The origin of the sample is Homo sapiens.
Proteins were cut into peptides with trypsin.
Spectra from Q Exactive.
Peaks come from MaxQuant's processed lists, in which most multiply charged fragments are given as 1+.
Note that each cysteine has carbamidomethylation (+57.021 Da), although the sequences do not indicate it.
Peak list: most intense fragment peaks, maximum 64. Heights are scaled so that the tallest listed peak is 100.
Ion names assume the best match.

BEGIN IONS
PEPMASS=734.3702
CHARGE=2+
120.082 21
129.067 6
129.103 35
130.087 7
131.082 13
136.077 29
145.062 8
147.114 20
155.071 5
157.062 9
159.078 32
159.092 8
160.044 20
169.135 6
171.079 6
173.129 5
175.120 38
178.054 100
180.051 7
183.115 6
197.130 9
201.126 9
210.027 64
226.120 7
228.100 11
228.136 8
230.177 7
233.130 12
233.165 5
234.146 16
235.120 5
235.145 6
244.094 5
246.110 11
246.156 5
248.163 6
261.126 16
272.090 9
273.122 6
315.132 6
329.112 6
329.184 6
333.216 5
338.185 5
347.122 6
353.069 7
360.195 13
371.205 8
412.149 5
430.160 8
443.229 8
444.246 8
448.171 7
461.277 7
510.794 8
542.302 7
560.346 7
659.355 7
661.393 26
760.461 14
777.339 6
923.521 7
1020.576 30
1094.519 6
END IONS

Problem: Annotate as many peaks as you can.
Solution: 147.11 y1 +K, 234.15 y2 +S, 333.22 y3 +V, 461.28 y4 +Q, 560.35 y5 +V, 661.39 y6 +T, 760.46 y7 +V, 923.52 y8 +Y, 1020.58 y9 +P, 510.79 y9(2+), 159.08 b2 +TG, 246.11 b3 +S, 448.17 b5 +SD, 129.10 y1-H2O, 130.09 y1-NH3, 444.25 y4-NH3, 228.10 b3-H2O, 315.13 b4-H2O, 430.16 b5-H2O, 131.08 a2, 329.18 int(TVQ), 347.12 int(GSSD), 360.20 int(PYV), 136.08 Y immonium

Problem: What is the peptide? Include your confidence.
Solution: TGSSDPYVTVQVSK - 99%

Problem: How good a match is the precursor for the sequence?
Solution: The calculated m/z comes out at 734.3699, for an error of +0.4 ppm.

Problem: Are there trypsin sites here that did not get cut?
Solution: Missed cleavages: none.

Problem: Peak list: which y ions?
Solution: y1, y2, y3, y4, y5, y6, y7, y8 and y9.